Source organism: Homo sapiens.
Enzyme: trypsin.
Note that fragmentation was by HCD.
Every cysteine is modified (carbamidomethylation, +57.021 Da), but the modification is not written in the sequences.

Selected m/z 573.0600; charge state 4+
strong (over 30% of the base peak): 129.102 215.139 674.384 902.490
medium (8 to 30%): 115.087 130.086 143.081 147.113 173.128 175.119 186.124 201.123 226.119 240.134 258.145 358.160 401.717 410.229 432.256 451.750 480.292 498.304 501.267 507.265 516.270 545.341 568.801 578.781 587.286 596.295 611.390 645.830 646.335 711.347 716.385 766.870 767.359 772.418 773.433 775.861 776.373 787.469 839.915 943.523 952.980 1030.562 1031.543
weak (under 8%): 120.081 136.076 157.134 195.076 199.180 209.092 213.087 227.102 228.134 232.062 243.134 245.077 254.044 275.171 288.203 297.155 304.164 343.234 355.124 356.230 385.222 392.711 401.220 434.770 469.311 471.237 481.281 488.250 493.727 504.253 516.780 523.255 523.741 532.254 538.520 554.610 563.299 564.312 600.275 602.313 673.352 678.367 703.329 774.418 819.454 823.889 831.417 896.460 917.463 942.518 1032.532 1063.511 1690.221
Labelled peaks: 147.113 y1; 563.299 y4; 819.454 y6; 410.229 y6^2; 1063.511 y8; 532.254 y8^2; 596.295 y9^2; 645.830 y10^2; 711.347 y11^2; 775.861 y12^2; 839.915 y13^2; 896.460 y14^2; 716.385 y17^3; 143.081 b2; 385.222 b4; 498.304 b5; 611.390 b6; 434.770 b8^2; 678.367 b12^2; 129.102 y1-H2O; 130.086 y1-NH3; 258.145 y2-H2O; 401.220 y6-H2O^2; 401.717 y6-NH3^2; 917.463 y7-NH3; 523.255 y8-H2O^2; 523.741 y8-NH3^2; 587.286 y9-H2O^2; 766.870 y12-H2O^2; 767.359 y12-NH3^2; 831.417 y13-NH3^2; 480.292 b5-H2O; 481.281 b5-NH3; 115.087 a2; 568.801 precursor-NH3^4; 356.230 internal-NKL; 469.311 internal-NKLI; 646.335 y10^2 M+1
Possible sequences:
- AANKLIKEMVQEDQKRMEK [high]
Mods: none; Chemical formula: C96H169N29O31S2; Share of listed intensity explained: 43%; Neutral mass: 2288.211 Da; Residues whose order the peaks leave open: N3-K4, Q14-K15, R16-E18